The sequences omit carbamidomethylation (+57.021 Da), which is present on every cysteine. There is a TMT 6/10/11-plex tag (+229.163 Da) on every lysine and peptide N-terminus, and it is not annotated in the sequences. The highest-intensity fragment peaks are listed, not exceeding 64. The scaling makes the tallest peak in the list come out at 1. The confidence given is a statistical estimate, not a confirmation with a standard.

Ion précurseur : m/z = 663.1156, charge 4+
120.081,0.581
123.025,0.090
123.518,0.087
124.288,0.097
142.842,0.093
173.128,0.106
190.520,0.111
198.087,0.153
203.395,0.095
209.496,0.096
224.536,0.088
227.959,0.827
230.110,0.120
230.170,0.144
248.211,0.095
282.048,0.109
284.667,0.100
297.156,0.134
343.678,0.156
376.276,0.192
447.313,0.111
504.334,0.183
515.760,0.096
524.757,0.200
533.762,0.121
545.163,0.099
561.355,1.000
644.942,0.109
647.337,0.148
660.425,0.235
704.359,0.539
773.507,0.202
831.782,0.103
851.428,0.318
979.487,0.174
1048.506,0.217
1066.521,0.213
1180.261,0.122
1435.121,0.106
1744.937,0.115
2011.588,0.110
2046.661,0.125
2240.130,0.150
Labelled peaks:
  120.08 F immonium
  230.17 cleaved tag
  376.28 y1
  447.31 y2
  504.33 y3
  561.36 y4
  647.34 b4
  660.43 y5
  704.36 b5
  773.51 y6
  851.43 b6
  979.49 b7
  1048.51 b8-H2O
  1066.52 b8
Rank 1: LCGSGFQSIVNGAQDILVGGAK - very strong, 99%
Mods: only the fixed ones
Formula: C110[13C]8H195N29[15N]2O35S
Monoisotopic mass: 2648.4362 Da
Error: -1.1 ppm
Protein match: HL08109p (Acaa, Q9VL70)
Organism: Drosophila melanogaster
Observed mass: 2648.433 Da
Residues the ladder does not order: L1-S4, I9-I16

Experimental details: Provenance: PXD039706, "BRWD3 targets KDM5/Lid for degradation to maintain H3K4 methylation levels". Organism: Drosophila melanogaster. The sample: material: embryos; time: 18-24 h after egg laying; extract: anti-HA immunoprecipitation; mixed conditions: BRWD3-HA IP and Oregon-R control IP, 3 replicates each. Proteolysis: trypsin. The fragmentation method was HCD, and the measurements were made on Orbitrap Fusion.